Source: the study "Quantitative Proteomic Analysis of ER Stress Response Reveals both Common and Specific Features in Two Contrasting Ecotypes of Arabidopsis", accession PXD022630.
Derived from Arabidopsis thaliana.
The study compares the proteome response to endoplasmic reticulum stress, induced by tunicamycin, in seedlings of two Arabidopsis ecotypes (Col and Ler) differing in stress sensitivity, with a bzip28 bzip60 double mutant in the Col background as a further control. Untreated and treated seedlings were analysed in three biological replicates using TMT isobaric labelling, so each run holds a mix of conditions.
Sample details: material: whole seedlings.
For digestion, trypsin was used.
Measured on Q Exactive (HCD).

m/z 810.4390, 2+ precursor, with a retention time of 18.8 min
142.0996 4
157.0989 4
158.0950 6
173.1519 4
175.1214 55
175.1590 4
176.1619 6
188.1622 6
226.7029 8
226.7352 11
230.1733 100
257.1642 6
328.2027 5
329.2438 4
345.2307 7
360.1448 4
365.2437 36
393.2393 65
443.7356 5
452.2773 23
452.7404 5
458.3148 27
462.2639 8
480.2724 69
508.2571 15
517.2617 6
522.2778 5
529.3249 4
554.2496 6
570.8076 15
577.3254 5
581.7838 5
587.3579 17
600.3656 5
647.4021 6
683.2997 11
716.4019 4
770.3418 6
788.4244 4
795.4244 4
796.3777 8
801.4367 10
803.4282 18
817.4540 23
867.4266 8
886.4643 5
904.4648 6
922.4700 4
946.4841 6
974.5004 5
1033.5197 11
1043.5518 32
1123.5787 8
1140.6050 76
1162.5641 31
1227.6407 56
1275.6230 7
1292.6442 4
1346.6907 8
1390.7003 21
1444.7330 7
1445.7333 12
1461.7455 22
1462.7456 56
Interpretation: [TMT6plex]-YSPPETEEIAVR
ID confidence: near certain
Alternatives: nothing close
Formula: C69[13C]4H115N16[15N]O24
Calculated mass: 1618.8405 Da
Precursor error: +14.1 ppm
Explained intensity: 73%
Precursor neutral mass: 1618.863 Da
Residues whose order the peaks leave open: P4-E5
Peak annotations: y1-NH3+ 158.10; y1+ 175.12; tag ion 230.17; y2-NH3+ 257.16; y3-NH3+ 328.20; y3+ 345.23; int(ETE) 360.14; a1+ 365.24; b1+ 393.24; a2+ 452.28; y4+ 458.31; b2-H2O+ 462.26; b2+ 480.27; y9++ 522.28; int(PPETE) 554.25; y10++ 570.81; b3+ 577.33; y5+ 587.36; int(PPETEE) 683.30; y6+ 716.40; prec-H2O++ 801.44; b5+ 803.43; y7+ 817.45; b6-H2O+ 886.46; b6+ 904.46; b7+ 1033.52; y9+ 1043.55; y10-NH3+ 1123.58; y10+ 1140.61; b8+ 1162.56; y11+ 1227.64; b10+ 1346.69